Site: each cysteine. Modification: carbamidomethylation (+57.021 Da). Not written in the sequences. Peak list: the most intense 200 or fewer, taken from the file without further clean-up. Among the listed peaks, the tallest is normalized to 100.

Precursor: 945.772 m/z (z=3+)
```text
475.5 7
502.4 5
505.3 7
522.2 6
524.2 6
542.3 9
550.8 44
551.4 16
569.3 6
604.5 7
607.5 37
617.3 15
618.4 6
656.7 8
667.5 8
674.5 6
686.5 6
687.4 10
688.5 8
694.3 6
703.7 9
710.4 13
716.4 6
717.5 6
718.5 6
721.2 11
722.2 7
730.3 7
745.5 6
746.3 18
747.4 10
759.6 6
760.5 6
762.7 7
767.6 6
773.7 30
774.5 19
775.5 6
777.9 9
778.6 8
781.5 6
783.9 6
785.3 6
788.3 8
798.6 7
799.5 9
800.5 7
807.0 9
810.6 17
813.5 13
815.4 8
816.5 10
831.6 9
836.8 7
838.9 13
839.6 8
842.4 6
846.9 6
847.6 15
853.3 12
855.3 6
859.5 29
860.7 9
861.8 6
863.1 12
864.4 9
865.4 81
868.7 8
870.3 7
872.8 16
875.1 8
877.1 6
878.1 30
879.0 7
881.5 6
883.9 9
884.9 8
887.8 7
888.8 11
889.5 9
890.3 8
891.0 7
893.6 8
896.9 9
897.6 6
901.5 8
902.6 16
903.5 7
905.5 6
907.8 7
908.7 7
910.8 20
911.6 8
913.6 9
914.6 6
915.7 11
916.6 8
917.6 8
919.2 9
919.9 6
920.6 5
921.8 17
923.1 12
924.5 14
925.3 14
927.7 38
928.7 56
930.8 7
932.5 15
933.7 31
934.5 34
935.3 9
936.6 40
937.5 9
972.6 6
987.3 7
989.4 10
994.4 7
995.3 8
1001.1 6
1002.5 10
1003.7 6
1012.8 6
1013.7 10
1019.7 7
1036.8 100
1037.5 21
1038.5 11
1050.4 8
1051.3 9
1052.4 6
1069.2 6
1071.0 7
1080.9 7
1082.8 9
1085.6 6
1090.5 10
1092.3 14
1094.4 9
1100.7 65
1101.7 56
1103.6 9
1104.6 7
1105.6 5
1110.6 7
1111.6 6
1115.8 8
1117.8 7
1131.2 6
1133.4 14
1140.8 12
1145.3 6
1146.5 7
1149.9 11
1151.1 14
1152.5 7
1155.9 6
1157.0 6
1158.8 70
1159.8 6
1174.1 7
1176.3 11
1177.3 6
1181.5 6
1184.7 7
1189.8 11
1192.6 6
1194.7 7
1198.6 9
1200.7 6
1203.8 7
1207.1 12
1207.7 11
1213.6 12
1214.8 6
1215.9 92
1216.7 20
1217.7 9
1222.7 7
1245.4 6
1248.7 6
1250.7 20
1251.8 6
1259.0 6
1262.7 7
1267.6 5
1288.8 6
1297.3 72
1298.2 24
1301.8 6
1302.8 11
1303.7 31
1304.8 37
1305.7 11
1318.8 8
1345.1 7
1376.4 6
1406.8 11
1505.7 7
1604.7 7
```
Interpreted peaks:
| m/z | ion |
|---|---|
| 687.4 | y6 |
| 889.5 | y8 |
| 1100.7 | y10 |
| 550.8 | y10 2+ |
| 1213.6 | y11 |
| 607.5 | y11 2+ |
| 777.9 | y14 2+ |
| 813.5 | y15 2+ |
| 878.1 | y16 2+ |
| 1036.8 | y18 2+ |
| 1158.8 | y20 2+ |
| 1215.9 | y21 2+ |
| 1297.3 | y22 2+ |
| 865.4 | y22 3+ |
| 617.3 | b5-H2O |
| 746.3 | b6-H2O |
| 618.4 | b5-H2O isotope |
| 747.4 | b6-H2O isotope |
| 1101.7 | y10 isotope |
| 1214.8 | y11 isotope |
Proposed peptide: ELYNDEWMEALEVLPNDSPDAEKK
Confidence: very strong
Also possible: -
Explained intensity: 30%; Backbone bonds with an ion: 11 of 23; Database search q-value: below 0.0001; From protein: Mitochondria-eating protein C-terminal domain-containing protein (A0A8W8KQ74); Measured neutral mass: 2834.294 Da; Order taken from the database: E1-L2, D5-E6, W7-M8, L11-V13, P15-N16, D17-S18, P19-K24

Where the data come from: The sample was prepared from Magallana gigas. Conditions of this sample: material: gill mitochondria; extract: phosphoprotein-enriched mitochondrial proteins. For digestion, trypsin was used. Expect fragment mass errors of up to 0.5 m/z.